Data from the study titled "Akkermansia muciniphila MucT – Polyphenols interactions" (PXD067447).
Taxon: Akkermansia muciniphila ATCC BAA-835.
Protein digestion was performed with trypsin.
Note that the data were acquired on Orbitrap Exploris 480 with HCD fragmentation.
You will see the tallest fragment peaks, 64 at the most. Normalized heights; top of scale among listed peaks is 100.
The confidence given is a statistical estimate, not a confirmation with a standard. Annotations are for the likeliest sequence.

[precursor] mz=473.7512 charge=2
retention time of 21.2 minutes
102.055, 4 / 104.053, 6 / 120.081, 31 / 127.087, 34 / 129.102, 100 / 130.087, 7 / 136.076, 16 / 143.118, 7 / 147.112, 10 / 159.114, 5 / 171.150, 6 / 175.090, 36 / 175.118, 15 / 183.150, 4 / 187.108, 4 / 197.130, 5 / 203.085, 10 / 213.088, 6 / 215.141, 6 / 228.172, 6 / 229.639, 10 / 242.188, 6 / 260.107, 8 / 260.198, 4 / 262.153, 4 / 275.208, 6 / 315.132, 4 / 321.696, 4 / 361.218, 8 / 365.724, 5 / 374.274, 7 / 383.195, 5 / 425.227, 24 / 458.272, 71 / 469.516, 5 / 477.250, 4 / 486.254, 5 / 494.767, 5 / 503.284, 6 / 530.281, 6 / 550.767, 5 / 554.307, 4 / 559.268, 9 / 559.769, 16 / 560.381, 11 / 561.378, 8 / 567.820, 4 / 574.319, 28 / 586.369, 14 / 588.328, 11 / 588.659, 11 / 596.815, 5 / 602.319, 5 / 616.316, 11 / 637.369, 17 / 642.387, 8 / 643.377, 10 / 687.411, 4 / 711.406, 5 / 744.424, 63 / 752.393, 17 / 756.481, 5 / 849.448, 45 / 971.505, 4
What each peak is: 147.112 y1 +K | 260.198 y2 +L | 503.284 y4 +DQ | 574.319 y5 +A | 687.411 y6 +I | 744.424 y7 +G | 203.085 b2 +AM | 260.107 b3 +G | 129.102 y1-18 | 130.087 y1-17 | 242.188 y2-18 | 486.254 y4-17 | 175.090 a2 | 315.132 int. ADQ | 104.053 Imm-M
First choice: AMGIADQLK
Probability: 90%
Modifications: none
Elemental formula: C40H71N11O13S
Intensity explained: 36%
Bonds covered: 6 of 8
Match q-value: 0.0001